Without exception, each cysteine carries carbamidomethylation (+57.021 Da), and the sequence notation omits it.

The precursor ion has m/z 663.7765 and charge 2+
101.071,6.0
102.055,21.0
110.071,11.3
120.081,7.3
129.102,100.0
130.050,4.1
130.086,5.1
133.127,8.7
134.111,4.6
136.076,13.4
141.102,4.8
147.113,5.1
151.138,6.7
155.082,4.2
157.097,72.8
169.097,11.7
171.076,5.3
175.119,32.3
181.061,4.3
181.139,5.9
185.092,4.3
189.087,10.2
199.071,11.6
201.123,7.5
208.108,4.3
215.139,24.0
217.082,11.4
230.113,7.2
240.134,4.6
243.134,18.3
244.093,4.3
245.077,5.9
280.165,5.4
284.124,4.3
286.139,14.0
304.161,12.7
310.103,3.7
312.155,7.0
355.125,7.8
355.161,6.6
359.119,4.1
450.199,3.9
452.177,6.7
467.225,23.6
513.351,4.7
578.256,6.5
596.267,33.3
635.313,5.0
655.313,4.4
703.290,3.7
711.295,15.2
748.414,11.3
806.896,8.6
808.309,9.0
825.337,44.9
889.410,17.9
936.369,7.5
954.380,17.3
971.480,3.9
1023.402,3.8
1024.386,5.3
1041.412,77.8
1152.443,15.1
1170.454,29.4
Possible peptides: {"(carb)-LESENDEYER": 0.99}
Formula: C53H79N15O25; Monoisotopic mass: 1325.5372 Da; Precursor mass error: +1.0 ppm; Intensity explained: 68%; Cleavages seen: 9 of 9; Protein match: Pre-mRNA-processing factor 6 (PRPF6, O94906); Protein positions: 651-660; Measured neutral mass: 1325.538 Da; Order not shown by the fragments: none
Matched peaks: 129.102 (a1), 1041.412 (y8), 157.097 (b1), 825.337 (y6), 596.267 (y4), 175.119 (y1), 1170.454 (y9), 467.225 (y3), 102.055 (imm E), 954.380 (y7), 711.295 (y5), 286.139 (b2), 136.076 (imm Y), 304.161 (y2), 199.071 (ES-H2O internal), 217.082 (ES internal), 189.087 (ES-CO internal), 808.309 (y6-NH3), 936.369 (y7-H2O), 355.161 (b3-H2O), 578.256 (y4-H2O), 245.077 (DE internal), 1024.386 (y8-NH3), 244.093 (EN internal), 359.119 (END internal), 450.199 (y3-NH3)

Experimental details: Origin (species): Homo sapiens. Sample conditions: material: T lymphocyte nuclei; extract: TiO2 phosphopeptide enrichment; silac mix: resting vs IL-2 stimulated 5 min. Protease: trypsin. The spectra were recorded with HCD fragmentation.